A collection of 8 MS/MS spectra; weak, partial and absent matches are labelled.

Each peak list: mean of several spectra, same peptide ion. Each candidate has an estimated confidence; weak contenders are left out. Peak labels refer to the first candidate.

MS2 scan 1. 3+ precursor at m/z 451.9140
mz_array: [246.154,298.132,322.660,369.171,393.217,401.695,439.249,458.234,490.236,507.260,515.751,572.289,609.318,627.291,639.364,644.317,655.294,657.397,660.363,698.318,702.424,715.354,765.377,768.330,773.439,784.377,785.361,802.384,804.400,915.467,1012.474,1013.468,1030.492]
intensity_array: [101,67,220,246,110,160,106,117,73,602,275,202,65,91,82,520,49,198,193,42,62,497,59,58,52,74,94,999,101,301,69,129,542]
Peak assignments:
246.154	y2+
322.660	y5++
393.217	y3+
401.695	y7++
439.249	b4+
458.234	y8++
490.236	y4-NH3+
507.260	y4+
515.751	y9++
572.289	y10++
627.291	y5-NH3+
639.364	b6+
644.317	y5+
715.354	y6+
784.377	y7-H2O+
785.361	y7-NH3+
802.384	y7+
915.467	y8+
1012.474	y9-H2O+
1013.468	y9-NH3+
1030.492	y9+
Proposed peptide: PLIDLSAHNFAR 99%

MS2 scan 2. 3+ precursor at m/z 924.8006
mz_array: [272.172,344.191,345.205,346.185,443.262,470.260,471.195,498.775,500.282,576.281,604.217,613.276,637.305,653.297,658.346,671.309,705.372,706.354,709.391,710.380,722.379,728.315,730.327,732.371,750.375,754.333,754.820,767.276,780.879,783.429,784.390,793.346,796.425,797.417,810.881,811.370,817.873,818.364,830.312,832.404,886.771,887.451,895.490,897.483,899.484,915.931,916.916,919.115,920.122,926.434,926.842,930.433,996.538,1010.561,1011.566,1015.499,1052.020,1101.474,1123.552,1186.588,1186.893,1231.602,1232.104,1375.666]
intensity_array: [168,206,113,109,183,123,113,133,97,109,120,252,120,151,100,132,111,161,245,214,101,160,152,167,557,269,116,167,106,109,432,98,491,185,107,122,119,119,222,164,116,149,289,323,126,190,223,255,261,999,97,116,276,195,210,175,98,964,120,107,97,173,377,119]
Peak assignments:
471.195	b4+
498.775	y10++
653.297	b6-H2O+
671.309	b6+
709.391	y7+
780.879	y15++
784.390	b7+
796.425	y8+
797.417	y8+ M+1
886.771	y25+++
895.490	y9+
897.483	b8+
919.115	p-NH3+++
996.538	y10+
1010.561	b9+
1011.566	b9+ M+1
1231.602	y23++
1232.104	y23++ M+1
1375.666	y13+
Proposed peptide: NPVC[+57.0215]SIILLSDGQDTYTVSPTAGVHK 90%

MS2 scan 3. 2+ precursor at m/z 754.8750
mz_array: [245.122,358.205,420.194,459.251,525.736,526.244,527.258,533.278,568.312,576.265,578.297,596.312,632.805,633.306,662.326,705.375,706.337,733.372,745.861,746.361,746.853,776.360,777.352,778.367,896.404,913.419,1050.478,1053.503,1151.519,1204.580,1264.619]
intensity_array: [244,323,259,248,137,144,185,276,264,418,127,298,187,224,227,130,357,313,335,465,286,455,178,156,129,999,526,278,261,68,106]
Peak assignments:
245.122	b2+
358.205	b3+
420.194	y3+
459.251	b4+
525.736	y8++
526.244	y8++ M+1
533.278	y4+
568.312	a5+
576.265	y9++
578.297	b5-H2O+
596.312	b5+
632.805	y10++
633.306	y10++ M+1
662.326	y5+
705.375	a6+
706.337	y11++
733.372	b6+
745.861	p-H2O++
746.361	p-NH3++
746.853	p-NH3++ M+1
776.360	y6+
777.352	y6+ M+1
778.367	y6+ M+2
896.404	y7-NH3+
913.419	y7+
1050.478	y8+
1151.519	y9+
1264.619	y10+
Proposed peptide: PFITHHNELNMR 99%

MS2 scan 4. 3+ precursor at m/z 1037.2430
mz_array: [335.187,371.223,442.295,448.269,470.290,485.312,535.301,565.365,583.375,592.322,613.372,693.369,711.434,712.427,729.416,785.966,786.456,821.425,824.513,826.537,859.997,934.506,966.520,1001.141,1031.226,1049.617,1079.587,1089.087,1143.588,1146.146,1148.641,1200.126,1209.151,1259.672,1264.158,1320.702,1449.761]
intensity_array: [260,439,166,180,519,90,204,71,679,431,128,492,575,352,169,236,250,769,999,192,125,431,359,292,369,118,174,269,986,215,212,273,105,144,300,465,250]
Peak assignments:
335.187	y3+
371.223	b4+
442.295	a5+
448.269	y4+
470.290	b5+
535.301	y5+
565.365	b6-H2O+
583.375	b6+
592.322	y6+
693.369	y7+
711.434	b7+
712.427	b7+ M+1
729.416	b14++
785.966	b15++
786.456	b15++ M+1
821.425	y8+
824.513	b8+
934.506	y9+
966.520	y27+++
1031.226	p-H2O+++
1049.617	b10+
1079.587	b20-H2O++
1143.588	y21++
1148.641	y11+
1200.126	y22++
1209.151	b22++
1259.672	b23++
1264.158	y23++
1320.702	y24++
Proposed peptide: LVTGVLQLPQGTHLIFDETLLQTGSLTSK 99%

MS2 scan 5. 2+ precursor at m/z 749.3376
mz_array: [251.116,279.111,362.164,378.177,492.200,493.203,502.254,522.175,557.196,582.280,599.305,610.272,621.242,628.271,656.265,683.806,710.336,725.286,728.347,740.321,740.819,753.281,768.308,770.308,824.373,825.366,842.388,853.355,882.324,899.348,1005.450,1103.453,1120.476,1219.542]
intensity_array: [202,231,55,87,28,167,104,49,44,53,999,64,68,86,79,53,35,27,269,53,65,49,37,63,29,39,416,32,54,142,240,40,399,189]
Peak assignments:
251.116	a2+
279.111	b2+
362.164	internal FVD
378.177	b3+
492.200	internal VDYN
493.203	b4+
502.254	y4+
522.175	internal DYNE
582.280	y5-NH3+
599.305	y5+
610.272	y10++
628.271	a5+
656.265	b5+
683.806	y11++
710.336	y6-H2O+
728.347	y6+
740.321	p-H2O++
740.819	p-NH3++
753.281	b6-NH3+
770.308	b6+
824.373	y7-H2O+
825.366	y7-NH3+
842.388	y7+
882.324	b7-NH3+
899.348	b7+
1005.450	y8+
1103.453	y9-NH3+
1120.476	y9+
1219.542	y10+
Proposed peptide: MFVDYNEPPTER 99%

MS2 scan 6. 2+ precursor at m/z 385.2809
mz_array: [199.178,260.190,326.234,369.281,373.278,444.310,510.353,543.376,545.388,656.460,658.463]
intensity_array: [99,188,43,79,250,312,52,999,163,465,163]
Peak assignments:
199.178	a2+
260.190	y2+
326.234	b3+
373.278	y3+
444.310	y4+
510.353	b5+
543.376	y5+
656.460	y6+
Proposed peptide: LLVALLK 99%

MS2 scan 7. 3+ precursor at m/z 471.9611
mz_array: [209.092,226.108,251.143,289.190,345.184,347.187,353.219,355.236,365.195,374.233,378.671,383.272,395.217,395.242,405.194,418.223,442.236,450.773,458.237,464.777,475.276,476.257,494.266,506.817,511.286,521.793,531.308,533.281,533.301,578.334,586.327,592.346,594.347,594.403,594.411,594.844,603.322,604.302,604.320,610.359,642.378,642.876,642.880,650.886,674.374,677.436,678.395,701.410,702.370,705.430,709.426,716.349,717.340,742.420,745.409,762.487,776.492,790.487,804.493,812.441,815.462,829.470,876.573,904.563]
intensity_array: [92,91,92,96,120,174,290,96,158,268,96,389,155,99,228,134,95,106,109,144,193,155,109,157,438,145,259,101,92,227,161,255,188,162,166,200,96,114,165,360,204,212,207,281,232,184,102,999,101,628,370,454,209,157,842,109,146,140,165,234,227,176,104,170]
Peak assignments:
289.190	b5++
353.219	b6++
374.233	y3+
383.272	b3+
494.266	y4-NH3+
511.286	y4+
594.347	y10++
594.844	y10++ M+1
610.359	y5+
642.378	y11-NH3++
642.876	y11-NH3++ M+1
642.880	y11-NH3++ M+1
650.886	y11++
677.436	a6+
705.430	b6+
709.426	y6+
776.492	a7+
804.493	b7+
Proposed peptide: LLRPPQVVHLNK 99%

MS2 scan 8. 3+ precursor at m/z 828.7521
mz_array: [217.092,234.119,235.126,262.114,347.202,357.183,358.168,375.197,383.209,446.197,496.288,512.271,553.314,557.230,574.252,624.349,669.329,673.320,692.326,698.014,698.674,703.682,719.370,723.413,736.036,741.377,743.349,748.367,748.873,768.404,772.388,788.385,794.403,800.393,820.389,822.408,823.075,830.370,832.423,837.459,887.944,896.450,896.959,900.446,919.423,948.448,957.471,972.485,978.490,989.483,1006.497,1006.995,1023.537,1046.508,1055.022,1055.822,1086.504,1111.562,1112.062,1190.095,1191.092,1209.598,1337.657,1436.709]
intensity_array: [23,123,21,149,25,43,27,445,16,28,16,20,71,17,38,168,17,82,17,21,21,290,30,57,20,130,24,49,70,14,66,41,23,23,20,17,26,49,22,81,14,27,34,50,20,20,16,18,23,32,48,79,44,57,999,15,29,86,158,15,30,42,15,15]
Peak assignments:
234.119	a2+
235.126	a2+ M+1
262.114	b2+
347.202	a3+
357.183	b3-H2O+
358.168	b3-NH3+
375.197	b3+
383.209	y3+
496.288	y4+
512.271	y9++
553.314	y5+
624.349	y6+
669.329	y12++
692.326	b6+
723.413	y7+
768.404	y14++
823.075	p-NH3+++
832.423	y15++
837.459	y8+
887.944	y16-H2O++
896.959	y16++
978.490	y17++
1006.497	y9-NH3+
1006.995	y18++
1023.537	y9+
1046.508	y19-H2O++
1112.062	y20++
1209.598	y11+
1337.657	y12+
1436.709	y13+
Proposed peptide: NFLPGYQ[+0.9840]QVVQGEWNVAGIAHR 55%; or NFLPGYQQ[+0.9840]VVQGEWNVAGIAHR 40%

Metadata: The origin of the sample is Zea mays. Fragmented using CID.